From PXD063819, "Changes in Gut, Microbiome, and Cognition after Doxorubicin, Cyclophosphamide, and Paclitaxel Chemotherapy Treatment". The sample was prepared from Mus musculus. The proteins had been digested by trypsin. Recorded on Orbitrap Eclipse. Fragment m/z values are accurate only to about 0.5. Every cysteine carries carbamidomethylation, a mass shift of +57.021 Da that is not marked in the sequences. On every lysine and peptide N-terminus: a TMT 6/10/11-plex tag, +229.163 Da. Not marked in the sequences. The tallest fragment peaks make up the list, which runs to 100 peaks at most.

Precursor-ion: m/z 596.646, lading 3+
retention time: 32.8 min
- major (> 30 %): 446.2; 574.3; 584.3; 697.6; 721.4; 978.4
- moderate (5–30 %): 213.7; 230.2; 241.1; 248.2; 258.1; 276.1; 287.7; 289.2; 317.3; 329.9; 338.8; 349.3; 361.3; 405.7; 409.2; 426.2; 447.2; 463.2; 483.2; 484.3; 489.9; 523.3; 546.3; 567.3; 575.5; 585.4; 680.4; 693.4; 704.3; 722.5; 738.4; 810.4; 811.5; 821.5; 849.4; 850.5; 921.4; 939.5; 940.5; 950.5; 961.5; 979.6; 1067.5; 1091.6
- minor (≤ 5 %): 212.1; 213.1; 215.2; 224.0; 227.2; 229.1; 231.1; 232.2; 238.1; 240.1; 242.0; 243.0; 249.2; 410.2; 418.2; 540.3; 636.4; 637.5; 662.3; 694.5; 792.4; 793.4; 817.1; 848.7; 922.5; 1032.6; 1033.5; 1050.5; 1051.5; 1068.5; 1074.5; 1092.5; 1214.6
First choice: SEQFQEILTGHNR (confidence 99%)
Molecular formula: C74[13C]4H123N22[15N]O25; Intensity explained: 71%; Protein: Guanylyl cyclase C (Gucy2c, Q3UWA6); Protein positions: 229-241; Precursor neutral mass: 1786.916 Da; Stretches of unproven order: H11-R13
Fragment ions: y3+ = 426.2, y3++ = 213.7, y4+ = 483.2, y5+ = 584.3, y6++ = 349.3, y7+ = 810.4, y8+ = 939.5, y9+ = 1067.5, y10+ = 1214.6, b1+ = 317.3, b2+ = 446.2, b3+ = 574.3, b4+ = 721.4, b4++ = 361.3, b5+ = 849.4, b6+ = 978.4, b6++ = 489.9, b7+ = 1091.6, y3-NH3+ = 409.2, y5-NH3+ = 567.3, y6-NH3+ = 680.4, y9-NH3+ = 1050.5, b4-NH3+ = 704.3, b6-NH3+ = 961.5, a2+ = 418.2, a4+ = 693.4, a6+ = 950.5, a3+ or b7++ = 546.3, b2+ isotope = 447.2, y4+ isotope = 484.3, b3+ isotope = 575.5, y5+ isotope = 585.4, b4+ isotope = 722.5, y7+ isotope = 811.5, b5+ isotope = 850.5, y8+ isotope = 940.5, b6+ isotope = 979.6, y9-NH3+ isotope = 1051.5, y9+ isotope = 1068.5, b7+ isotope = 1092.5